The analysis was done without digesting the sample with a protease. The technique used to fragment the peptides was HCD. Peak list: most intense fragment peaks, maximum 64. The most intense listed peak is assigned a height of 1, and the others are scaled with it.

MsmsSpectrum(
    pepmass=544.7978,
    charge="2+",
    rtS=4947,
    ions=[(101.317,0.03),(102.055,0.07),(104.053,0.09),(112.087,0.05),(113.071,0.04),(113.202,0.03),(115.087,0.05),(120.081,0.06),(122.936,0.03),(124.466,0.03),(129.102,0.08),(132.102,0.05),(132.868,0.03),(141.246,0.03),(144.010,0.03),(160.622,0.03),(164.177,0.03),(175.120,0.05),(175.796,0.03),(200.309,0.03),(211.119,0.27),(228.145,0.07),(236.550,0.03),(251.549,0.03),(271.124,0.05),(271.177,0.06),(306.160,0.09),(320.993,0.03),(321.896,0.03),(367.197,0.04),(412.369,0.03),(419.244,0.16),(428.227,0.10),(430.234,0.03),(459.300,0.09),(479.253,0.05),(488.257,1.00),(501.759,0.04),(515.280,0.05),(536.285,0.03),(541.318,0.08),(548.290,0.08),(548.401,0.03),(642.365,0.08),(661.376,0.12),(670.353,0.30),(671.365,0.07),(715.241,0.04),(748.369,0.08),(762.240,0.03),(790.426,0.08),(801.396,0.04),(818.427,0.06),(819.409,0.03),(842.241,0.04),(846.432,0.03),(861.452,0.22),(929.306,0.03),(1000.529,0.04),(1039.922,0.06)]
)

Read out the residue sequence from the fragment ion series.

At charge 2+, a precursor m/z of 544.7978 gives a neutral mass of 1087.581 Da.

Beginning at water plus a proton (19.018), read the y ions from the C-terminus:
y1 132.102: +113.084 = L/I
y3 419.244: +287.142 = a gap that could be M + R, or T + W
y4 548.290: +129.046 = E
y5 661.376: +113.086 = L/I
y6 790.426: +129.050 = E
y7 861.452: +71.026 = A
MH+ minus the last y ion: 227.14 = a gap that could be A + R, or L/I + N, or Q + V

In the b series, reading runs from the N-terminus and begins at a proton (1.007):
b2 228.145: +227.138 = a gap that could be A + R, or L/I + N, or Q + V
b4 428.227: +200.082 = a gap that could be A + E
b5 541.318: +113.091 = L/I
b6 670.353: +129.035 = E
b7 801.396: +131.043 = M
What is left from the last b ion to MH+ less water: 269.18 = a gap that could be L/I + R

Given the precursor mass, the b ion at 801.396 and the y ion at 132.102 break bonds that are 156.10 apart: R

That gives <gap 227.138>AELEMRL; these steps do not settle the rest. Leu and Ile weigh the same, so both are written L.

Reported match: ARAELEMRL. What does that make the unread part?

227.138 Da is AR, whose residues add up to 227.138.
Total: 1087.581 Da calculated, 1087.581 Da from the precursor.

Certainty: 0.99
Annotated peaks:
  102.06 immonium E
  104.05 immonium M
  112.09 immonium R-NH3
  132.10 y1
  211.12 b2-NH3
  228.15 b2
  271.18 y2-NH3
  419.24 y3
  428.23 b4
  479.25 b8(2+)
  536.29 precursor-NH3(2+)
  541.32 b5
  548.29 y4
  661.38 y5
  670.35 b6
  790.43 y6
  801.40 b7
  861.45 y7
  1000.53 y8-NH3